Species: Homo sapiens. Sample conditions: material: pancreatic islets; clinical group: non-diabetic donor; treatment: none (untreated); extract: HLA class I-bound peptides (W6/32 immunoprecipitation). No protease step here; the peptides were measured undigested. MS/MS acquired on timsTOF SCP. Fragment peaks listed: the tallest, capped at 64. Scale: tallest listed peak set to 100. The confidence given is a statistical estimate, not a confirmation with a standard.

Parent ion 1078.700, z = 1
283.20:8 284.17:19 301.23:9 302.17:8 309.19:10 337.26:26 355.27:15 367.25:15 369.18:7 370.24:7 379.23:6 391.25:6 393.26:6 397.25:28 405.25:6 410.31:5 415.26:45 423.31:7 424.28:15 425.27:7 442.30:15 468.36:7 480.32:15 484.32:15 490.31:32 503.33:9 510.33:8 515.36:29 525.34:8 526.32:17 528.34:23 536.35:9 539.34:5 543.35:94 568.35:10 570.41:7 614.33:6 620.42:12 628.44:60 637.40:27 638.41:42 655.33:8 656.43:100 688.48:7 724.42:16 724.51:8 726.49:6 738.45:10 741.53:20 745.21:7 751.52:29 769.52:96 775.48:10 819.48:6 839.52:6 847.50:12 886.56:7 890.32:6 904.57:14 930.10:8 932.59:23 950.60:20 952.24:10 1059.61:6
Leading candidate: KLISTLIYK, probability 0.99
PTMs: none
Elemental formula: C52H91N11O13
Matched intensity: 56%
Bonds covered: 7 of 8
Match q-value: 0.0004
Organism: Homo sapiens
Neutral mass: 1077.693 Da
Stretches of unproven order: none
Annotated peaks:
- int. IST, 302.17
- b3, 355.27
- y3-H2O, 405.25
- int. LIST, 415.26
- b4-NH3, 425.27
- b4, 442.30
- a5, 515.36
- b5-H2O, 525.34
- b5-NH3, 526.32
- y4, 536.35
- b5, 543.35
- a6, 628.44
- y5, 637.40
- b6, 656.43
- y6, 724.42
- a7, 741.53
- b7-H2O, 751.52
- b7, 769.52
- b8, 932.59
- y8, 950.60